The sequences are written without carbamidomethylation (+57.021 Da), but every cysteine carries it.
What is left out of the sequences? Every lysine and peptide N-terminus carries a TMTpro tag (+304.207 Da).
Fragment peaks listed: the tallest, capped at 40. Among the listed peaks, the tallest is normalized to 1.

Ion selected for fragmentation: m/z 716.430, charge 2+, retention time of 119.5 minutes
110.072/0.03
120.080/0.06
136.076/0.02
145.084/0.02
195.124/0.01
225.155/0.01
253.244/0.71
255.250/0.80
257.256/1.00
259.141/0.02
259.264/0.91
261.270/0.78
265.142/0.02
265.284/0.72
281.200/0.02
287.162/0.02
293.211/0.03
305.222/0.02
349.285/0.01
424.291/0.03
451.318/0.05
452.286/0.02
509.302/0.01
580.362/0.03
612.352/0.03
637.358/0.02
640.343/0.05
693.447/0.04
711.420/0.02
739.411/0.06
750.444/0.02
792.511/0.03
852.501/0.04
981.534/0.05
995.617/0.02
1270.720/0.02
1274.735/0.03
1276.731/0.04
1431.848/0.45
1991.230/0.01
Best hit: FGMVLEK
P(correct): 0.85
Other candidates: none
Modified residues: only the fixed ones
Explained intensity: 15%
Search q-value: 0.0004
Protein: Exportin-2 (Cse1l, G3HES3)
Organism: Cricetulus griseus
Observed mass: 1430.845 Da
Order not fixed by the main ion series: none
Fragment annotation: {"y(1)": 451.318, "y(2)": 580.362, "y(3)": 693.447, "y(4)": 792.511, "b(1)": 452.286, "b(2)": 509.302, "b(3)": 640.343, "b(4)": 739.411, "b(5)": 852.501, "b(6)": 981.534, "a(1)": 424.291, "a(3)": 612.352, "a(4)": 711.420, "parent": 1431.848, "imm. F": 120.080}

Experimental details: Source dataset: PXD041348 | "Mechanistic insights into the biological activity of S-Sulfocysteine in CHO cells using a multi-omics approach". The sample comes from Cricetulus griseus. Experimental condition: run type: fraction series; strain: CHO-K1 GS; material: cells; extract: tryptic peptides, high pH reversed-phase fraction; fraction: fraction 4. Proteolysis was carried out with trypsin. The instrument used was timsTOF Pro.